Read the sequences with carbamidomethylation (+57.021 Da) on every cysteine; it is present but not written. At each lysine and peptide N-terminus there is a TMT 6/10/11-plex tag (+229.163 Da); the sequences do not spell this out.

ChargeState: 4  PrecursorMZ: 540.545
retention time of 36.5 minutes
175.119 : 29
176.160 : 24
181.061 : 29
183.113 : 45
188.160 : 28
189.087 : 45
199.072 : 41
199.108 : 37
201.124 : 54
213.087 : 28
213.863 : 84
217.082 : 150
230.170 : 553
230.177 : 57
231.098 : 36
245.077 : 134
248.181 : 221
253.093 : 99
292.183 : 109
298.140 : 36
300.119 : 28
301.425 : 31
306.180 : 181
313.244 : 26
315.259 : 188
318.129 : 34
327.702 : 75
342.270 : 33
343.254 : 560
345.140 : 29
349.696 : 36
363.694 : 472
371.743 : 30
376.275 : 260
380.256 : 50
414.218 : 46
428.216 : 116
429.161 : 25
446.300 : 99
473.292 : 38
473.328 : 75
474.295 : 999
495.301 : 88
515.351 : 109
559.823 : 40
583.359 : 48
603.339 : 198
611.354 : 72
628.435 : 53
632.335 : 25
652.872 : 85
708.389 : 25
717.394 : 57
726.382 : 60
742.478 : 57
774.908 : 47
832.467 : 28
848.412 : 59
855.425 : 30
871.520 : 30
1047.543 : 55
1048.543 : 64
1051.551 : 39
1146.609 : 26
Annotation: 376.275: y(1); 380.256: y(4)(2+); 495.301: y(6)(2+); 559.823: y(7)(2+); 603.339: y(8)(2+); 652.872: y(9)(2+); 717.394: y(10)(2+); 774.908: y(11)(2+); 343.254: b(1); 474.295: b(2); 611.354: b(3); 306.180: b(3)(2+); 726.382: b(4); 363.694: b(4)(2+); 855.425: b(5); 428.216: b(5)(2+); 515.351: y(2)-NH3; 628.435: y(3)-NH3; 742.478: y(4)-NH3; 371.743: y(4)-NH3(2+); 871.520: y(5)-NH3; 708.389: y(10)-H2O(2+); 315.259: a(1); 446.300: a(2); 583.359: a(3); 189.087: internal-SE-CO; 199.072: internal-SE-H2O; 213.087: internal-ET-H2O; 217.082: internal-SE; 231.098: internal-ET; 245.077: internal-DE; 253.093: internal-HD; 300.119: internal-SET-H2O; 318.129: internal-SET; 345.140: internal-TEN; 230.170: cleaved tag
Leading candidate: IMHDEVSETENIRK
Confidence: 99%
PTMs: only the fixed ones
Molecular formula: C86[13C]8H157N23[15N]2O30S
Calculated mass: 2158.1458 Da
Backbone bonds with an ion: 10 of 13
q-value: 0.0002
From protein: Ras-specific guanine nucleotide-releasing factor 1 (Rasgrf1, P27671)
Protein positions: 426-439

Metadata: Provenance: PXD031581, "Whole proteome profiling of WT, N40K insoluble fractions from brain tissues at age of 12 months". The sample was taken from Mus musculus. Conditions of this sample: run type: fraction series; material: hippocampus; time: 12 months of age; extract: RIPA-insoluble fraction (8 M urea, 2% SDS); tmt mix: wild type and N40K transgenic; fraction: 36. Protease for the digest: trypsin. Data were collected with HCD fragmentation on Q Exactive HF.